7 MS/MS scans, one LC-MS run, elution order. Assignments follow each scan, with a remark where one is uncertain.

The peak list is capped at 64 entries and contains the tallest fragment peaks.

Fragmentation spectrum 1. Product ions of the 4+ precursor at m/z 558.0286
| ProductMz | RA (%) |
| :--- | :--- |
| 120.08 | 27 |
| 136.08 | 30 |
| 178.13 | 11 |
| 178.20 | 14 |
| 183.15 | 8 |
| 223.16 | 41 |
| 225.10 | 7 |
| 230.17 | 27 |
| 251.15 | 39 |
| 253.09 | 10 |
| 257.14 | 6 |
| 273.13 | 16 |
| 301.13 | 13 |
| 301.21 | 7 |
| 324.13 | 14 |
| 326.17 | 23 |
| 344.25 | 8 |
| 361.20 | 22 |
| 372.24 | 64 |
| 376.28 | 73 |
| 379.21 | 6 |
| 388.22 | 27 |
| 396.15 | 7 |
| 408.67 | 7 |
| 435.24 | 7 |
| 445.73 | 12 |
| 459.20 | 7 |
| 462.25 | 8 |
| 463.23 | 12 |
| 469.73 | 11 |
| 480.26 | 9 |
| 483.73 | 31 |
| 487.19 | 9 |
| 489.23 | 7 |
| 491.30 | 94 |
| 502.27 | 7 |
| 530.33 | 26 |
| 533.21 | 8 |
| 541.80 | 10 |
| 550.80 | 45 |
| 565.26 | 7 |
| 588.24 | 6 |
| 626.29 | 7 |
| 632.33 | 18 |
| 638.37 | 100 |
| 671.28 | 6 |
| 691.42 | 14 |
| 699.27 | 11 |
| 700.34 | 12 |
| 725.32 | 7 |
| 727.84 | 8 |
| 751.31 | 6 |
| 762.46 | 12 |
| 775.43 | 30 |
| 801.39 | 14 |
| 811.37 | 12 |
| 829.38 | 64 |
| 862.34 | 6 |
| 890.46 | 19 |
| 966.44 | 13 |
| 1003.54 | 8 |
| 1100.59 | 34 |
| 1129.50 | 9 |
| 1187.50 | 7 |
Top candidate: HLQTYGEHYPLDHFDK(tmt) 99%
Calculated mass: 2228.0854 Da; Precursor error: -0.0 ppm
Peak assignments: 638.37 = y3, 491.30 = y2, 376.28 = y1, 829.38 = b7, 550.80 = y7²⁺, 223.16 = a2, 251.15 = b2, 1100.59 = y7, 483.73 = b8²⁺, 136.08 = immonium Y, 775.43 = y4, 120.08 = immonium F, 230.17 = intact tag, 388.22 = y4²⁺, 326.17 = int PLD, 361.20 = b3-H2O, 890.46 = y5, 632.33 = y8²⁺, 273.13 = int HY-CO, 801.39 = a7, 324.13 = int GEH, 301.13 = int HY, 966.44 = b8, 445.73 = y5²⁺, 700.34 = b6, 463.23 = b4-NH3, 811.37 = b7-H2O, 253.09 = int DH, 541.80 = y7-H2O²⁺, 480.26 = b4, 1129.50 = b9, 487.19 = int YGEH, 462.25 = b4-H2O, 727.84 = b12²⁺, 1003.54 = y6, 565.26 = b9²⁺, 225.10 = int DH-CO, 626.29 = b5-NH3, 725.32 = int PLDHFD, 489.23 = int YPLD, 502.27 = y6²⁺, 379.21 = b3

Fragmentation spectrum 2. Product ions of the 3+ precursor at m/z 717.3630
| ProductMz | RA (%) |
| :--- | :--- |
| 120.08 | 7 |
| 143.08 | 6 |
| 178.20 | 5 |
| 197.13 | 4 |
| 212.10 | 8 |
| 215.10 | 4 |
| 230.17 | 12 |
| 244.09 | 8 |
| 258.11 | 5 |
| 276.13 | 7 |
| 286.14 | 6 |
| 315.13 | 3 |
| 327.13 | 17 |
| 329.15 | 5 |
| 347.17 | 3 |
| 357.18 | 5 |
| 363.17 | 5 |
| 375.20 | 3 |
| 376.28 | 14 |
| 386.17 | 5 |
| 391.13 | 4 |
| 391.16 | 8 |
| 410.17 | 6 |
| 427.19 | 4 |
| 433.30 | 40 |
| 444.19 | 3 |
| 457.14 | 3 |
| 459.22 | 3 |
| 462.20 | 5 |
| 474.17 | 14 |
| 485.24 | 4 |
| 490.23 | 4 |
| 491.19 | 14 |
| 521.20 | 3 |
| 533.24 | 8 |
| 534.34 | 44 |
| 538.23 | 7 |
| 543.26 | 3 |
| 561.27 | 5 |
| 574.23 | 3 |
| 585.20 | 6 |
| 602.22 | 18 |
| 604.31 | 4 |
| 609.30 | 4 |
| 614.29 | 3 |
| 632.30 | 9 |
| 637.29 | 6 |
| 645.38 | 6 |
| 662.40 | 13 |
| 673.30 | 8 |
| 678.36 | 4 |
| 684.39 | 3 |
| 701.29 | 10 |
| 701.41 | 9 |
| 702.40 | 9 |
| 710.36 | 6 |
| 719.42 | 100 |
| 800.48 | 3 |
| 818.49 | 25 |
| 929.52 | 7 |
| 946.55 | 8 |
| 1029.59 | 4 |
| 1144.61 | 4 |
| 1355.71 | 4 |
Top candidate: AAVDAGFVPNDM(ox)QVGQTGK(tmt) 90%; else AAVDAGFVP(ox)NDMQVGQTGK(tmt) 5%
Calculated mass: 2149.0677 Da; Precursor error: -0.2 ppm
Peak assignments for the leading candidate: 719.42 = y5, 534.34 = y3, 433.30 = y2, 818.49 = y6, 602.22 = int PNDM(ox)Q, 327.13 = int PND, 474.17 = int PNDM(ox), 376.28 = y1, 662.40 = y4, 230.17 = intact tag, 701.29 = int PNDM(ox)QV, 701.41 = y5-H2O, 632.30 = b7, 702.40 = y5-NH3, 212.10 = int PN, 391.16 = int DAGF, 244.09 = int DAG, 946.55 = y7, 120.08 = immonium F, 929.52 = y7-NH3, 276.13 = int AGF, 645.38 = y4-NH3, 143.08 = b2, 710.36 = y11²⁺, 286.14 = int AVD, 357.18 = b4, 485.24 = b6, 604.31 = a7, 1355.71 = y11-CH4SO, 1029.59 = y8-CH4SO, 197.13 = int VP, 678.36 = y11-CH4SO²⁺, 215.10 = int VD, 391.13 = int DM(ox)Q, 1144.61 = y9-CH4SO, 375.20 = int AGFV, 800.48 = y6-H2O, 614.29 = b7-H2O

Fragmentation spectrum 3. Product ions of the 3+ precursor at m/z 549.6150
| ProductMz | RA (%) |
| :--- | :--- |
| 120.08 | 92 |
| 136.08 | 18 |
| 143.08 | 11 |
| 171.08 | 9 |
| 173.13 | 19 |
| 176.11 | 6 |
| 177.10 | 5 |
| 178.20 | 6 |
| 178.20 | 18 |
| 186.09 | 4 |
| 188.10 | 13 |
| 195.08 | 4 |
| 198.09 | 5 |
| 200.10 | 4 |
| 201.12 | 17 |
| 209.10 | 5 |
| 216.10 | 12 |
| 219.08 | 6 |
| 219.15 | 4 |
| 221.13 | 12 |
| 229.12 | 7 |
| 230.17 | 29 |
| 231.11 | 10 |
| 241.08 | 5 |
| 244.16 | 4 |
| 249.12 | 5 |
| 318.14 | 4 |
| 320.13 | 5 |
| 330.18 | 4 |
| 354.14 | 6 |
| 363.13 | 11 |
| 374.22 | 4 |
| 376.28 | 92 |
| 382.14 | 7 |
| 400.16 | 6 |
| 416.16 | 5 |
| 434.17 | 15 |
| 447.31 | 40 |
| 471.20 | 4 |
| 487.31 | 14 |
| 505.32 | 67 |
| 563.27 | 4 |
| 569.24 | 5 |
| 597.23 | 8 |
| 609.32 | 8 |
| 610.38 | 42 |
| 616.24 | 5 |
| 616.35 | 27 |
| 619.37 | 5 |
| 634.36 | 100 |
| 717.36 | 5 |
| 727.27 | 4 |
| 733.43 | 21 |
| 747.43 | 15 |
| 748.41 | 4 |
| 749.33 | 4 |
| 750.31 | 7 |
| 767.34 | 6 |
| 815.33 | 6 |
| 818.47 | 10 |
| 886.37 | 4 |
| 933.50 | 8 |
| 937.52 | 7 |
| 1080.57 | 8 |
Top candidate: NTM(ox)AYIGFVEEK(tmt) 99%
Calculated mass: 1645.8224 Da; Precursor error: +0.4 ppm
Peak assignments: 634.36 = y3, 376.28 = y1, 120.08 = immonium F, 505.32 = y2, 230.17 = intact tag, 616.35 = y3-H2O, 733.43 = y4, 136.08 = immonium Y, 201.12 = int VE-CO, 434.17 = b4, 487.31 = y2-H2O, 188.10 = a2, 216.10 = b2, 363.13 = b3, 597.23 = b5, 750.31 = b7-NH3, 229.12 = int VE, 382.14 = int M(ox)AY, 937.52 = y6, 767.34 = b7, 219.08 = int M(ox)A, 569.24 = a5, 320.13 = int TM(ox)A, 416.16 = b4-H2O, 198.09 = b2-H2O, 244.16 = y2-H2O²⁺, 749.33 = b7-H2O

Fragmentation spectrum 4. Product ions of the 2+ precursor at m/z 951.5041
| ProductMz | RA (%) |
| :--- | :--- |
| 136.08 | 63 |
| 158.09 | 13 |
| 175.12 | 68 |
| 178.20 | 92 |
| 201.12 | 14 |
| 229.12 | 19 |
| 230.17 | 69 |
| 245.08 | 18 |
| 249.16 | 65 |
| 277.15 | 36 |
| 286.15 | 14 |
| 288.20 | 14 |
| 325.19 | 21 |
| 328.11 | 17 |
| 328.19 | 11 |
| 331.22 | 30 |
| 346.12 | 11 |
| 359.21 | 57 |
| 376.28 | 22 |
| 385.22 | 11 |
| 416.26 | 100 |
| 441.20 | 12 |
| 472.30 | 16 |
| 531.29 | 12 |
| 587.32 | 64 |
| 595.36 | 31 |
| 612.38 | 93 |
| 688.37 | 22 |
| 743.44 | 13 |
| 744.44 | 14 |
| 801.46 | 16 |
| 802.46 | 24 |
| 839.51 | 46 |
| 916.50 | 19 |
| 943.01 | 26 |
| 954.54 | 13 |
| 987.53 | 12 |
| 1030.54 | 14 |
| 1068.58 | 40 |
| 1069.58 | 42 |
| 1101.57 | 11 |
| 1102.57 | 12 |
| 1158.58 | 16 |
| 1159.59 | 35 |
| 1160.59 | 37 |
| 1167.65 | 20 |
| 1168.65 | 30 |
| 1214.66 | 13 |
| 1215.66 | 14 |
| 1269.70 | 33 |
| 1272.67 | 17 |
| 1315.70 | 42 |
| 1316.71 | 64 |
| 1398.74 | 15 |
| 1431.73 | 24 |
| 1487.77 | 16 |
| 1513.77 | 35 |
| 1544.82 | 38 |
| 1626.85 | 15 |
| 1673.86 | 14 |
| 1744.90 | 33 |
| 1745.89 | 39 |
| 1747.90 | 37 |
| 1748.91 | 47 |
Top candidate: (tmt)-ELDTLNN(deam)EIVDLQR 90%; else (tmt)-ELDTLN(deam)NEIVDLQR 5%
Calculated mass: 1900.9945 Da; Precursor error: -0.4 ppm
Peak assignments for the leading candidate: 416.26 = y3, 230.17 = intact tag, 175.12 = y1, 587.32 = b3, 1316.71 = y11 isotope, 359.21 = b1, 1315.70 = y11, 1160.59 = b8 isotope, 1159.59 = b8, 331.22 = a1, 943.01 = precursor-NH3²⁺, 688.37 = b4, 1272.67 = b9, 801.46 = b5, 472.30 = b2, 1215.66 = y10 isotope, 286.15 = y2-NH3, 1030.54 = b7, 1214.66 = y10, 158.09 = y1-NH3, 743.44 = y6, 1102.57 = y9 isotope, 531.29 = y4, 987.53 = y8, 1101.57 = y9, 328.19 = int IVD

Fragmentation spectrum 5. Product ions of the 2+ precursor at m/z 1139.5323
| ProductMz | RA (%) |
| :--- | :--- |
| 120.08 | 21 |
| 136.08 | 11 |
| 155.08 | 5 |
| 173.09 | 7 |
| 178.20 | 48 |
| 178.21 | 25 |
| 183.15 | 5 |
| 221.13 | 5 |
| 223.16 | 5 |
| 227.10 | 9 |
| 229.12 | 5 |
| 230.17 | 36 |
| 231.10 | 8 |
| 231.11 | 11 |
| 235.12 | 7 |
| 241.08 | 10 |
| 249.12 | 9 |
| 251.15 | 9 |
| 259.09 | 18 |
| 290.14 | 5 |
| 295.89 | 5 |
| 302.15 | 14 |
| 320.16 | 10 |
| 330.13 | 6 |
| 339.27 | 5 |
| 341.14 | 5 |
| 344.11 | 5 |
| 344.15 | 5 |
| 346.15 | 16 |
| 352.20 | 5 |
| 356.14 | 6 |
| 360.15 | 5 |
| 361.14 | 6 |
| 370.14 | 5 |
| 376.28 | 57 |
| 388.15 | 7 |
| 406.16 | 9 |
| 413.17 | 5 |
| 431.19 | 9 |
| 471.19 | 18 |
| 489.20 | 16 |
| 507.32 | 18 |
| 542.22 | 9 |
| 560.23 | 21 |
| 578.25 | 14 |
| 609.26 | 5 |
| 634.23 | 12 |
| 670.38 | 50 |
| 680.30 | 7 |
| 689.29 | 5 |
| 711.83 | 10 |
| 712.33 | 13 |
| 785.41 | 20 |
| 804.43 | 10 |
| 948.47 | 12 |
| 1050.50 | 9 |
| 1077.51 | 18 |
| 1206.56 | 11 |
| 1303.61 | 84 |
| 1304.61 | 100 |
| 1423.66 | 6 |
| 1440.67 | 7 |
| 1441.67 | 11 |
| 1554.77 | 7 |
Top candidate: EEFTAFLHPEEYDYMK(tmt) 99%
Calculated mass: 2277.0503 Da; Precursor error: -0.1 ppm
Peak assignments: 1304.61 = y8 isotope, 1303.61 = y8, 376.28 = y1, 670.38 = y3, 230.17 = intact tag, 560.23 = b5-H2O, 120.08 = immonium F, 785.41 = y4, 259.09 = b2, 507.32 = y2, 1077.51 = y6, 489.20 = b4-H2O, 578.25 = b5, 302.15 = int FTA-H2O, 712.33 = y9-H2O²⁺ isotope, 948.47 = y5, 634.23 = int PEEYD, 231.11 = int FT-H2O, 1441.67 = y9 isotope, 1206.56 = y7, 136.08 = immonium Y, 320.16 = int FTA, 241.08 = b2-H2O, 711.83 = y9-H2O²⁺, 227.10 = int PE, 251.15 = int LH, 406.16 = b3, 249.12 = int FT, 231.10 = a2, 235.12 = int HP, 388.15 = b3-H2O, 173.09 = int TA, 1440.67 = y9, 356.14 = int PEE, 223.16 = int LH-CO, 221.13 = int FT-CO, 155.08 = int TA-H2O

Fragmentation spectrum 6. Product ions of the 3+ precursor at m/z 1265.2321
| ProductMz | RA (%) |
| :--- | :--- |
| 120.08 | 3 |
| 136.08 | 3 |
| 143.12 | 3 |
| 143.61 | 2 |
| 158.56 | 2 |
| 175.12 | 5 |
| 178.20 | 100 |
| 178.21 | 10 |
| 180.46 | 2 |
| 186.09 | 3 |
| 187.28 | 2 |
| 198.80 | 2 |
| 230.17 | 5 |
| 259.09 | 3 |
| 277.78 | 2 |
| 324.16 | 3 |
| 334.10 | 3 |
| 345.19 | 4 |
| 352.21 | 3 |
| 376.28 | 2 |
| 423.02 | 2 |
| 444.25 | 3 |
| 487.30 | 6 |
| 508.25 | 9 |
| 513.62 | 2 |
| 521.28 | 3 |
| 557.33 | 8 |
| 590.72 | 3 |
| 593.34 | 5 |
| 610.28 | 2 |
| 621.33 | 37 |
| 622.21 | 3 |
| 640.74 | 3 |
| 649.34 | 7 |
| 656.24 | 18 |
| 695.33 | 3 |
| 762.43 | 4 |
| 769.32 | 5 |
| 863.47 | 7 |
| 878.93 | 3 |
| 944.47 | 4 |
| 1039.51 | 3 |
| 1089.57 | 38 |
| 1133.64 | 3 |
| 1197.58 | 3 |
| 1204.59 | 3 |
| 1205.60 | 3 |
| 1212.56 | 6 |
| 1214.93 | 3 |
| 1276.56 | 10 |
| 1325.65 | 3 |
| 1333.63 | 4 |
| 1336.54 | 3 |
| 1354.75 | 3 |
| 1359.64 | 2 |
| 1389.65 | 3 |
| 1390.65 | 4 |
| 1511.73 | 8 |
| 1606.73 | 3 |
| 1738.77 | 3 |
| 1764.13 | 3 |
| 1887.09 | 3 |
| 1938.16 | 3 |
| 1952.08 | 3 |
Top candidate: (tmt)-M(ox)MLPPEC(cam)GDLLMEEYMGDTEDPETLQAQFR with an M+2 precursor 70%; else (tmt)-MM(ox)LPPEC(cam)GDLLMEEYMGDTEDPETLQAQFR with an M+2 precursor 20%
Peak assignments for the leading candidate: 1089.57 = y9, 621.33 = b3, 656.24 = int PPEC(cam)GD, 1276.56 = b9, 508.25 = b2, 557.33 = b3-CH4SO, 863.47 = y7, 649.34 = y5, 1212.56 = b9-CH4SO, 175.12 = y1, 593.34 = a3, 230.17 = intact tag, 944.47 = b6, 762.43 = y6, 1333.63 = y11, 1390.65 = b10 isotope, 1606.73 = y14, 136.08 = immonium Y, 1389.65 = b10, 521.28 = y4, 444.25 = b2-CH4SO, 1205.60 = y10 isotope, 1204.59 = y10, 1325.65 = b10-CH4SO, 120.08 = immonium F, 324.16 = int PPE

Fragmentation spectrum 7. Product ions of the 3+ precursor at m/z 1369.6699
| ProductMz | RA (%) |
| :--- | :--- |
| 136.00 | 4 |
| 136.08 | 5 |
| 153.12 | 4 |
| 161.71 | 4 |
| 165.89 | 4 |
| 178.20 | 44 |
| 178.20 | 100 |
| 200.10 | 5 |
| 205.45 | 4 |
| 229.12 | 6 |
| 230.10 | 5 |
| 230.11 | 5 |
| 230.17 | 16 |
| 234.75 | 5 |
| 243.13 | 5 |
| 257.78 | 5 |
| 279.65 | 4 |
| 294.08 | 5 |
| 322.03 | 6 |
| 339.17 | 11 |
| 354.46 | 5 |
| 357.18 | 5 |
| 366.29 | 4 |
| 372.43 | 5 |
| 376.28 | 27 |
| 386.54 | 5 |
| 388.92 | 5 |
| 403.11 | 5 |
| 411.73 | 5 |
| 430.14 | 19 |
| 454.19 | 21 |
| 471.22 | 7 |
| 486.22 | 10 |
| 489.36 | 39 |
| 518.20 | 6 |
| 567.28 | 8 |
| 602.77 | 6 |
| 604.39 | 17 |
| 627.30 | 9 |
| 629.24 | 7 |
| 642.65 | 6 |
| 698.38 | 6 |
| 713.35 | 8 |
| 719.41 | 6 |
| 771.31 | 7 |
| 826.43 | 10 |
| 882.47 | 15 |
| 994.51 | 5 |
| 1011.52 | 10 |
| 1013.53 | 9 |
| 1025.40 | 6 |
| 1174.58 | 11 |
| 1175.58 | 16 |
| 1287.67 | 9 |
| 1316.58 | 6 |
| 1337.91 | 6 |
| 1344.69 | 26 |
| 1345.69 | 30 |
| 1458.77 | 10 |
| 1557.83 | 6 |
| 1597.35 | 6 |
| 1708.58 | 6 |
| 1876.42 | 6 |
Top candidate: QVQDLELPSVEVDPC(cam)GDAQAAAEGAVLGLYEYDDLK(tmt) 90%
Calculated mass: 4105.9881 Da; Precursor error: -0.1 ppm
Peak assignments: 489.36 = y2, 1345.69 = y9 isotope, 376.28 = y1, 1344.69 = y9, 454.19 = b4-NH3, 430.14 = int DPC(cam)G, 604.39 = y3, 1175.58 = y7 isotope, 230.17 = intact tag, 882.47 = y5, 339.17 = b3-NH3, 1174.58 = y7, 486.22 = int QDLE, 826.43 = b7, 1011.52 = y6, 627.30 = int PSVEVD, 1287.67 = y8, 713.35 = b6, 567.28 = b5-NH3, 629.24 = int PC(cam)GDAQ, 471.22 = b4, 1876.42 = y33²⁺, 719.41 = y4, 136.08 = immonium Y, 357.18 = int QDL

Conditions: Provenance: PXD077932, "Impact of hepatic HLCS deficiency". The sample derives from Mus musculus. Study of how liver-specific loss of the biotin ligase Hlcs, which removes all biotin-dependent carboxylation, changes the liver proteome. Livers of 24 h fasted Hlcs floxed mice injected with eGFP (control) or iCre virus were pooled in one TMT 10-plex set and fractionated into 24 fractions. Sample details: run type: fraction series; material: liver; genotype: Hlcs floxed; time: 24 h fasted; tmt mix: eGFP-injected control and iCre-injected Hlcs liver knockout; fraction: 19. Enzyme: trypsin. Which instrument and fragmentation? Orbitrap Fusion Lumos and HCD.